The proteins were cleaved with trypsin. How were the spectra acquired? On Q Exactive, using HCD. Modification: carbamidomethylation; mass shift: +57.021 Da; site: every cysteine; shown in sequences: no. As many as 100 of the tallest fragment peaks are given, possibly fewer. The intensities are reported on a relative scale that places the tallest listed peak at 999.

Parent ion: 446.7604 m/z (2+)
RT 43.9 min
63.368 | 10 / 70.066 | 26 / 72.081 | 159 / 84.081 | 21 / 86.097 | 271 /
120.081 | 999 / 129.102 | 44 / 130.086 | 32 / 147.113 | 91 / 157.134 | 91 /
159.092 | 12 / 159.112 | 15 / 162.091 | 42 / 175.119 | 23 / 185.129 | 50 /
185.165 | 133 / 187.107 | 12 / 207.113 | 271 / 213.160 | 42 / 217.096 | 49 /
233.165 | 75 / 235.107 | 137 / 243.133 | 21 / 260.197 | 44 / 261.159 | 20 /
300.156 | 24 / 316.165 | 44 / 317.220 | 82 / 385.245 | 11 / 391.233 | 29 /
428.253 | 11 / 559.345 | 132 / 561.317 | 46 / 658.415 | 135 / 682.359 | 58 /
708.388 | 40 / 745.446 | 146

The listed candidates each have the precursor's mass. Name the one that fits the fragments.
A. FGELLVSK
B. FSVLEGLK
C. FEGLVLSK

Which one? B, FSVLEGLK. A count of matched b and y ions gives 2 for A, 7 for B and 2 for C.

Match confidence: near certain
Assignments: 72.081 -> imm(V) | 84.081 -> imm(K-NH3) | 86.097 -> imm(L/I) | 120.081 -> imm(F) | 129.102 -> y1-H2O | 130.086 -> y1-NH3 | 147.113 -> y1 | 159.112 -> internal SV-CO | 185.165 -> internal VL-CO | 187.107 -> internal SV | 207.113 -> a2 | 213.160 -> internal VL | 217.096 -> b2-H2O | 235.107 -> b2 | 243.133 -> internal LE | 260.197 -> y2 | 300.156 -> internal LEG | 316.165 -> b3-H2O | 317.220 -> y3 | 428.253 -> y4-H2O | 559.345 -> y5 | 658.415 -> y6 | 745.446 -> y7